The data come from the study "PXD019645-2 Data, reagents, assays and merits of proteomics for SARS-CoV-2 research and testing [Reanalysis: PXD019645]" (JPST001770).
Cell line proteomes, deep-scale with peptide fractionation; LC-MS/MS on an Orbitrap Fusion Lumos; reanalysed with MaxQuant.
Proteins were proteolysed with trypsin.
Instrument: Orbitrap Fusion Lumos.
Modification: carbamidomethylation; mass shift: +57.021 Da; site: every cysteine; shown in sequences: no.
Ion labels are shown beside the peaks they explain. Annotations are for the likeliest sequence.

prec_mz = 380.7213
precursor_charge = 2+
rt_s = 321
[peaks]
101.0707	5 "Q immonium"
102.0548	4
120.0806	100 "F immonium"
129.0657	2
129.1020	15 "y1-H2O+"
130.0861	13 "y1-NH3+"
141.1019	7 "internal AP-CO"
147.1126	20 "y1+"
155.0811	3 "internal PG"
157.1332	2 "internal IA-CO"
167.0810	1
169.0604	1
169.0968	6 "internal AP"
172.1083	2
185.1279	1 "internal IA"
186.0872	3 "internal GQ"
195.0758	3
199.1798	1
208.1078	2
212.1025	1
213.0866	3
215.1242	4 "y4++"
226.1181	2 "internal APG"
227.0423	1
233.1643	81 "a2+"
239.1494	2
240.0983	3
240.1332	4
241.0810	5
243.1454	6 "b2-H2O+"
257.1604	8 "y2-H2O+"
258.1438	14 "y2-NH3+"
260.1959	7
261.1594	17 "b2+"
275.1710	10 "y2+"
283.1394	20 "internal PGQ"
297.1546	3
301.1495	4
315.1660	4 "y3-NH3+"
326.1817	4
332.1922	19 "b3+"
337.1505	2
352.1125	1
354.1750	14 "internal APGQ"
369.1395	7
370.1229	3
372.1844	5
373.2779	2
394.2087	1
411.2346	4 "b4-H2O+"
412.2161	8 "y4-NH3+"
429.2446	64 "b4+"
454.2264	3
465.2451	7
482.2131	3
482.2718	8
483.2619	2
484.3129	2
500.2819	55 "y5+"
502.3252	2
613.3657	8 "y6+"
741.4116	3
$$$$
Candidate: FIAPGQK
ID confidence: highly likely
Alternative assignments: FLAPGQK (less likely)
Monoisotopic mass: 759.4279 Da; Matched intensity: 83%; Backbone bonds with an ion: 6 of 6; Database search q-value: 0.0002; Measured neutral mass: 759.428 Da; Residues whose order the peaks leave open: none